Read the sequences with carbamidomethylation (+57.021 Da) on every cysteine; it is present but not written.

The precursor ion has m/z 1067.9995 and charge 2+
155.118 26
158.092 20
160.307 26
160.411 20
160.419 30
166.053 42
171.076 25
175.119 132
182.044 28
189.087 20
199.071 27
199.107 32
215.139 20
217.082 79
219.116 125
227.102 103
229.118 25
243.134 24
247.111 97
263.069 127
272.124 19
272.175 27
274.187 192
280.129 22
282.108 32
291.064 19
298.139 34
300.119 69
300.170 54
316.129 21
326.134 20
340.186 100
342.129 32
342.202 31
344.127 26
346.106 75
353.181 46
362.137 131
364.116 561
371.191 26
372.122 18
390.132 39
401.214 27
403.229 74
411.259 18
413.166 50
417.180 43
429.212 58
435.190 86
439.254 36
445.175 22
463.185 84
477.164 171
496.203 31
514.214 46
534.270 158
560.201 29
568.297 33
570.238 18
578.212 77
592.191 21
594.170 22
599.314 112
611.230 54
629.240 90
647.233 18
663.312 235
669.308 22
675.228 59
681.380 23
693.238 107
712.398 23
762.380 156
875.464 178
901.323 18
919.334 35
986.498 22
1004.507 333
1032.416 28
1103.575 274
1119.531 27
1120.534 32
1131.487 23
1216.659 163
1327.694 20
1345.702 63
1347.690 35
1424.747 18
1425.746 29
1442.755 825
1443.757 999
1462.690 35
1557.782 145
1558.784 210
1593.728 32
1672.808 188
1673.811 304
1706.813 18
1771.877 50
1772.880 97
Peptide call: TDM[+15.9949]VDDPELVELVEMEVR (prob. 0.99)
Mods: oxidation on M3
Molecular formula: C89H147N21O35S2
Error: +1.6 ppm
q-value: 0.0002
Observed mass: 2133.984 Da
Order taken from the database: T1-D2
Fragment annotation: y1 +R 175.119, y2 +V 274.187, y3 +E 403.229, y4 +M 534.270, y5 +E 663.312, y6 +V 762.380, y7 +L 875.464, y8 +E 1004.507, y9 +V 1103.575, y10 +L 1216.659, y11 +E 1345.702, y12 +P 1442.755, y13 +D 1557.782, y14 +D 1672.808, y15 +V 1771.877, b2 +TD 217.082, b3 +M[+15.9949] 364.116, b4 +V 463.185, b5 +D 578.212, b6 +D 693.238, b8 +PE 919.334, b9 +L 1032.416, b10 +V 1131.487, y1-NH3 158.092, y8-H2O 986.498, y11-H2O 1327.694, y12-H2O 1424.747, b2-H2O 199.071, b3-CH4SO 300.119, b3-H2O 346.106, b4-H2O 445.175, b5-CH4SO 514.214, b5-H2O 560.201, b6-CH4SO 629.240, b6-H2O 675.228, b8-H2O 901.323, a2 189.087, a4 435.190, internal-PE-CO 199.107, internal-EL-CO 215.139, internal-M[+15.9949]V-CO 219.116, internal-PE 227.102, internal-VE 229.118, internal-EL 243.134, internal-M[+15.9949]V 247.111, internal-DM[+15.9949] 263.069, internal-PEL 340.186, internal-DPE 342.129, internal-ELV 342.202, internal-DM[+15.9949]V 362.137, internal-EME-H2O 372.122, internal-EME 390.132, internal-PELV 439.254, internal-DM[+15.9949]VD 477.164, internal-PELVE 568.297, internal-PELVEL 681.380, y12-H2O M+1 1425.746, y12 M+1 1443.757, y13 M+1 1558.784, y14 M+1 1673.811, y15 M+1 1772.880

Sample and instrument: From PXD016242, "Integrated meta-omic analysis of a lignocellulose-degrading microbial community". Experimental condition: organism: SEM1b microbial consortium (Ruminiclostridium thermocellum, Coprothermobacter proteolyticus, Methanothermobacter thermautotrophicus and others); material: cells from culture; medium: spruce cellulose medium; time: 13 h. Digestion enzyme: trypsin. Acquisition: HCD on Q Exactive.